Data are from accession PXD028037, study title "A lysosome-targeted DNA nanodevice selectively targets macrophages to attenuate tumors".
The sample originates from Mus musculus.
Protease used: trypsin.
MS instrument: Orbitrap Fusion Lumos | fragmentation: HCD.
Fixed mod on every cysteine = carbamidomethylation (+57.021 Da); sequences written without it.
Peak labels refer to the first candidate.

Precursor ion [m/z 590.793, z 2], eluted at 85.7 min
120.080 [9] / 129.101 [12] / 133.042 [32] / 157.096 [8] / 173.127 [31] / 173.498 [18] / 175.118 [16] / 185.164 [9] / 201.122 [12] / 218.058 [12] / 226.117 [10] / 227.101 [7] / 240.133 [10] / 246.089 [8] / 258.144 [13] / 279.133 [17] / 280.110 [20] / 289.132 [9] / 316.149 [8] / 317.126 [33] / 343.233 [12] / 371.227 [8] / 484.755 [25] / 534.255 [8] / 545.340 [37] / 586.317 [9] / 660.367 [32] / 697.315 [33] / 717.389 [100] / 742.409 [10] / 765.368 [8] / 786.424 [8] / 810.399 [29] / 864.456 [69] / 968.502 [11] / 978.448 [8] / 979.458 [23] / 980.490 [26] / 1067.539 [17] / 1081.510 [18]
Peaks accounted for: 175.12: y1, 545.34: y5, 660.37: y6, 717.39: y7, 864.46: y8, 1081.51: y10, 157.10: b2, 317.13: b3, 129.10: a2, 289.13: a3, 173.13: internal TV-CO, 201.12: internal TV, 218.06: internal GC, 240.13: internal GTV-H2O, 258.14: internal GTV, 371.23: internal GTVL, 120.08: immonium F, 133.04: immonium C(cam)
Call: VGCFGN[Deamidated]GTVLR (very high, 99%)
Modifications: deamidation on N6
Chemical formula: C50H81N15O16S
Theoretical neutral mass: 1179.5706 Da
Share of listed intensity explained: 59%
Backbone bonds with an ion: 7 of 10
Protein match: 2'-5'-oligoadenylate synthase-like protein 1 (Oasl1, Q8VI94)
Protein's organism: Mus musculus
Measured neutral mass: 1179.571 Da
Residues the ladder does not order: G7-L10